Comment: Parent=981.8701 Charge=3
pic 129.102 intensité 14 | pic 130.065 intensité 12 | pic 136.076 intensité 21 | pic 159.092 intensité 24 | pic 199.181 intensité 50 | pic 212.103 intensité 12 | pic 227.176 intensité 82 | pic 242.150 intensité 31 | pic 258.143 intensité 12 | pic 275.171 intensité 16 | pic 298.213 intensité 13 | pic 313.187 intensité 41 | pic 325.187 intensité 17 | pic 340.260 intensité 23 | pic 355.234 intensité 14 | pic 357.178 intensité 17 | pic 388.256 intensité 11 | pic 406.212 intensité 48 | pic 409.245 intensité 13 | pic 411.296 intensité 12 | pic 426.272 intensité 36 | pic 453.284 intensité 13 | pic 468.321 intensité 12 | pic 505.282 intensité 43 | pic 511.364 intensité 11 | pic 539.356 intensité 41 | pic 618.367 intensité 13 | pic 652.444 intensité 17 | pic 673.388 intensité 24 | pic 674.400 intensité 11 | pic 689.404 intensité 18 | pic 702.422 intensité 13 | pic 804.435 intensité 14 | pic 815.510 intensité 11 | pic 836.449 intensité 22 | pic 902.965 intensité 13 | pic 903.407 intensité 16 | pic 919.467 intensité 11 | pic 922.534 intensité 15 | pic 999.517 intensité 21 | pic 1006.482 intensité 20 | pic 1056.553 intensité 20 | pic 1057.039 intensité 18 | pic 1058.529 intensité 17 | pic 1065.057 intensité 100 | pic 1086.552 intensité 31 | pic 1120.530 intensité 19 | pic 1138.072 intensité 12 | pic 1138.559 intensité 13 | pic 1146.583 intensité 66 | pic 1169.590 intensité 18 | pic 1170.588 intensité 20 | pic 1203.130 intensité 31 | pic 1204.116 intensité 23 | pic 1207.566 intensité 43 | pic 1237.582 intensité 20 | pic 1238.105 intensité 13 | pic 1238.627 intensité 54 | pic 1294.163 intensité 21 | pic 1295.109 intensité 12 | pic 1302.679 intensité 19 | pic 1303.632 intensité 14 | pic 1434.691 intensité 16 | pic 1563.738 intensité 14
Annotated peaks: 129.102 y(1)-18; 136.076 immonium Y; 199.181 a(2); 212.103 internal-PN; 227.176 b(2); 242.150 internal-LQ; 258.143 y(2)-17; 275.171 y(2); 313.187 internal-LQA; 325.187 internal-PNI; 340.260 b(3); 355.234 internal-LLQ; 357.178 internal-IEN; 406.212 y(3); 426.272 internal-LLQA; 453.284 internal-PNIK; 468.321 b(4); 505.282 y(4); 511.364 a(5); 539.356 b(5); 618.367 y(5); 652.444 b(6); 689.404 y(6); 804.435 y(7); 815.510 b(7); 902.965 y(16)^2; 919.467 y(8); 1006.482 y(9); 1056.553 y(19)-17^2; 1065.057 y(19)^2; 1120.530 y(10); 1138.072 y(20)-17^2; 1146.583 y(20)^2; 1203.130 y(21)^2; 1207.566 y(11); 1238.627 y(22)^2; 1294.163 y(23)-17^2; 1302.679 y(23)^2; 1303.632 y(12)-17; 1434.691 y(13); 1563.738 y(14)
Top candidate: LLLQALYPNIKIENLSNSDDAIVMQK, 99%
Modified residues: none | Formula: C131H219N33O41S | Theoretical neutral mass: 2942.5787 Da | Precursor error: +3.3 ppm | Cleavages seen: 19 of 25 | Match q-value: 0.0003 | Source protein: 3-phosphoshikimate 1-carboxyvinyltransferase (aroA, F0RDQ4) | Protein's organism: Cellulophaga lytica | Peptide ends: one end was not made by the enzyme

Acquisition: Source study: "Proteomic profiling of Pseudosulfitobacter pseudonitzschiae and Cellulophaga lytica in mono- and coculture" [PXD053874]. Species in the dataset: Cellulophaga lytica and Pseudosulfitobacter pseudonitzschiae. The peptides result from digestion with trypsin. How were the spectra acquired? On Orbitrap Exploris 480, using HCD.